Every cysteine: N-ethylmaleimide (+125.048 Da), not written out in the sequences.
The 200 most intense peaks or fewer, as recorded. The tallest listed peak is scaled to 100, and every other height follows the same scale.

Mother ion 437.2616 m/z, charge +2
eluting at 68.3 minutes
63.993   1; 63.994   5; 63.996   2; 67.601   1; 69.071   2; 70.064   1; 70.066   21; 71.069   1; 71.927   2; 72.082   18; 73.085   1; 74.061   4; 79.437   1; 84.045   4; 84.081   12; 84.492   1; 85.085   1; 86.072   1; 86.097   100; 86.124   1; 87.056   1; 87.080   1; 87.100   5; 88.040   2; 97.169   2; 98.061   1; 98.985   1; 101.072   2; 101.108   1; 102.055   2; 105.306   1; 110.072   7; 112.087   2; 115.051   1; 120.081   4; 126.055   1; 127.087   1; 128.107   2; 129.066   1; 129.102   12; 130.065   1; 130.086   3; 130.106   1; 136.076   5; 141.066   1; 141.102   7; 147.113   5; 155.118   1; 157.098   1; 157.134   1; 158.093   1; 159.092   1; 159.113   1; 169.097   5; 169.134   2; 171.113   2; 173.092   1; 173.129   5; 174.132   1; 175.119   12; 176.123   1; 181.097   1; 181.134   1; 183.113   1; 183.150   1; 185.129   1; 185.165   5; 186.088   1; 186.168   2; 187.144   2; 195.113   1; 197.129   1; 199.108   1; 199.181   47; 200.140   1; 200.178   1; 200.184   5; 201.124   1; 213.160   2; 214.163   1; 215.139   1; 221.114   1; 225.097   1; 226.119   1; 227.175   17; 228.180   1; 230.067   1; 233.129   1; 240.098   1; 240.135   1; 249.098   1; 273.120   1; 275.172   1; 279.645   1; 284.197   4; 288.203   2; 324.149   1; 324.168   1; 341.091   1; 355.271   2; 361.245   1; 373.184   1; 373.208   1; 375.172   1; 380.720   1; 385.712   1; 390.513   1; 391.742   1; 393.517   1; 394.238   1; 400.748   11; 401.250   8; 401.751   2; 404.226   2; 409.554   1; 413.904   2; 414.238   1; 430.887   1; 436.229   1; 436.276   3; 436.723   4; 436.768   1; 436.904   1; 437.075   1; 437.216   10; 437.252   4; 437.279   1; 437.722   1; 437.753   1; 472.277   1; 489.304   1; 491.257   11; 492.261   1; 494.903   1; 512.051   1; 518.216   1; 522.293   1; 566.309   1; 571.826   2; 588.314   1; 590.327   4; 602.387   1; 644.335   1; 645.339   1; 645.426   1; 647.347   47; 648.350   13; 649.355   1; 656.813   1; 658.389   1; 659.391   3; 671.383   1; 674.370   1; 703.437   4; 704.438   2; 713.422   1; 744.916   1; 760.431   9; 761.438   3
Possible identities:
1) ILGVSTQR 0.99
Mods: none
Precursor error: +0.8 ppm
Matched intensity: 57%
Backbone bonds with an ion: 6 of 7
Assigned peaks: 72.08: imm V; 73.09: imm V isotope; 74.06: imm T; 84.05: imm Q-NH3; 86.10: imm L/I; 101.07: imm Q; 112.09: imm R-NH3; 129.10: int(GV-CO); 130.11: int(GV-CO) isotope; 157.10: int(GV); 158.09: y1-NH3; 171.11: int(LG); 175.12: y1; 176.12: y1 isotope; 199.18: a2; 200.18: a2 isotope; 227.18: b2; 228.18: b2 isotope; 284.20: b3; 380.72: y7^2+; 404.23: y3; 491.26: y4; 492.26: y4 isotope; 590.33: y5; 647.35: y6; 648.35: y6 isotope; 649.36: y6 2nd isotope; 760.43: y7; 761.44: y7 isotope
Probable co-eluting peptide: APTLQTIK (2+, m/z 436.27): 147.11: y1; 169.10: b2; 361.25: y3; 489.30: y4; 602.39: y5; 703.44: y6

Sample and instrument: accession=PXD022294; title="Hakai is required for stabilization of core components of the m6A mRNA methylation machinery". The sample material stems from Drosophila melanogaster. Recorded for this sample: strain: S2R+; material: cells; genotype: control knockdown (lacZ dsRNA). Peptides were produced with trypsin as the protease. Fragmentation by HCD; spectra measured on Q Exactive Plus.